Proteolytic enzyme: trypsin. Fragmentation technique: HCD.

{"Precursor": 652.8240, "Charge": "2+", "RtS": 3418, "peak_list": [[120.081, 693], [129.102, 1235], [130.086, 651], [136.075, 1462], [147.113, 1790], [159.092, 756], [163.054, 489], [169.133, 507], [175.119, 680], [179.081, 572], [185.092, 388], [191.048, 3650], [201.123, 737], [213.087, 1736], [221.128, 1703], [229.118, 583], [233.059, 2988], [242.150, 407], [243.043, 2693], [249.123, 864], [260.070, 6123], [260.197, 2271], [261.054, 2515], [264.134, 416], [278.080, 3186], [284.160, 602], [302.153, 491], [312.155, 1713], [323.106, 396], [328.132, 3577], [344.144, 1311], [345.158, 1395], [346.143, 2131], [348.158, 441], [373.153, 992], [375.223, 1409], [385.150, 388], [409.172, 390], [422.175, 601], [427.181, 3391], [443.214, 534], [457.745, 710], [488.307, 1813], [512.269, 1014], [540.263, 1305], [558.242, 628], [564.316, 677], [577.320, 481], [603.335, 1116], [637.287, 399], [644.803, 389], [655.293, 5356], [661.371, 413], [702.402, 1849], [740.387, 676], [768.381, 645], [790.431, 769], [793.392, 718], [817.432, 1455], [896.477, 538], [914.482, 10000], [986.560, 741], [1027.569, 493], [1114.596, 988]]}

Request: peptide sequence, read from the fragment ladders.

Precursor m/z 652.8240, charge 2+, neutral mass 1303.633 Da.

y series, C-terminal residue first, counted from water plus a proton (19.018):
y1 147.113: +128.095 = K
y2 260.197: +113.084 = L/I
y3 375.223: +115.026 = D
y4 488.307: +113.084 = L/I
y5 603.335: +115.028 = D
y6 702.402: +99.067 = V
y7 817.432: +115.030 = D
y8 914.482: +97.050 = P
y9 1027.569: +113.087 = L/I
y10 1114.596: +87.027 = S
How far from the last y ion to MH+? 190.04 = M(+15.99) with the terminal +43.01

The b series goes from the N-terminus, and its starting value is a proton (1.007):
b1 191.048: +190.041 = M(+15.99) with the terminal +43.01
b2 278.080: +87.032 = S

[Carbamyl]-M[Oxidation]SLPDVDLDLK, calculated mass 1303.633 Da, is the peptide that was matched. The steps do not tell L from I, so the letters chosen there are not shown by the ladders.

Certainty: secure
Identified fragments: y1-H2O 129.102, y1-NH3 130.086, y1 147.113, a1 163.054, PD-CO internal 185.092, b1 191.048, SL internal 201.123, PD internal 213.087, DL internal 229.118, b2-H2O 260.070, y2 260.197, b2 278.080, PDV internal 312.155, DLD internal 344.144, b3-H2O 373.153, y3 375.223, PDVD internal 427.181, DVDL internal 443.214, y8^2 457.745, y4 488.307, PDVDL internal 540.263, y5 603.335, PDVDLD internal 655.293, y6 702.402, y7 817.432, y8-H2O 896.477, y8 914.482, y9 1027.569, y10 1114.596